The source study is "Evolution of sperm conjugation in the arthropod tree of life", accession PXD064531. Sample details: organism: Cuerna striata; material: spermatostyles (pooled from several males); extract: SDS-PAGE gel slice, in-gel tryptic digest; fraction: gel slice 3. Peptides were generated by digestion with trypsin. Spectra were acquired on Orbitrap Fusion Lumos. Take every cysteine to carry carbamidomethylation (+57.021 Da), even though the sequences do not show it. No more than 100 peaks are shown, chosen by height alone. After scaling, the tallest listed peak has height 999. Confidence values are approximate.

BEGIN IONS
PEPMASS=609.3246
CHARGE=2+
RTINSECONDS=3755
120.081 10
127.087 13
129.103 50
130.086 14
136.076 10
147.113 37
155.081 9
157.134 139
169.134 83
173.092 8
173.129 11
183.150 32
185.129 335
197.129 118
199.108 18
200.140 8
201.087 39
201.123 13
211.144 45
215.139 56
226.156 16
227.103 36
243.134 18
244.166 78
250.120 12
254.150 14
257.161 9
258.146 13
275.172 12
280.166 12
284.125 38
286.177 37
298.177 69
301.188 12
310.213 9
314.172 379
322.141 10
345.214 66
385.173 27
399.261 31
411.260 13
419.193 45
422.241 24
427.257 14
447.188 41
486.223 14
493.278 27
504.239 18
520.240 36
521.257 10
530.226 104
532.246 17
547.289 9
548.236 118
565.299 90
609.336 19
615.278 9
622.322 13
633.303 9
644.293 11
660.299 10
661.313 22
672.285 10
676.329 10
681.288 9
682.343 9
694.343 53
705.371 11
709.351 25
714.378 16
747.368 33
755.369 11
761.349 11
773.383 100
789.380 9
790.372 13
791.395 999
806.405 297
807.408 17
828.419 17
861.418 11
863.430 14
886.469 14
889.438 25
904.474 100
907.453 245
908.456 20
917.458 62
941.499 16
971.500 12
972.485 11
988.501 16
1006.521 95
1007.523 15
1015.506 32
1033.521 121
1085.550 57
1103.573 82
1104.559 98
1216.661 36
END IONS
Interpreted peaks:
y1-H2O	129.10
y1-NH3	130.09
Imm-Y	136.08
y1	147.11
a2	157.13
AE-CO internal	173.09
b2	185.13
TP internal	199.11
AE internal	201.09
EI-CO internal	215.14
y2-H2O	226.16
PE internal	227.10
EI internal	243.13
y2	244.17
PEG internal	284.13
a3	286.18
b3	314.17
GYT internal	322.14
y3	345.21
a4	399.26
GYTP internal	419.19
b4	427.26
PEGY internal	447.19
y5-H2O	547.29
PEGYT internal	548.24
y5	565.30
y6-H2O	676.33
y6	694.34
y7-H2O	773.38
y7	791.40
y8-H2O	886.47
y8	904.47
y9-H2O	1015.51
y9	1033.52
y10	1104.56
Rank 1: LAEIPEGYTPK (0.99)
Elemental formula: C56H88N12O18 | Monoisotopic mass: 1216.6340 Da | Precursor mass error: +0.6 ppm | Matched intensity: 61% | Protein: NADH dehydrogenase [ubiquinone] 1 beta subcomplex subunit 5, mitochondrial (g.14244, A0A1B6GPS2) | Protein positions: 79-89 | Observed mass: 1216.635 Da
Likely also present: IPVTPSEAFQK/2 at m/z 608.83, with b2 211.14, y2 275.17, b3 310.21, b4 411.26, y3 422.24, y4 493.28, y5 622.32, y6 709.35, y7 806.41, y8 907.45, y9 1006.52, y10 1103.57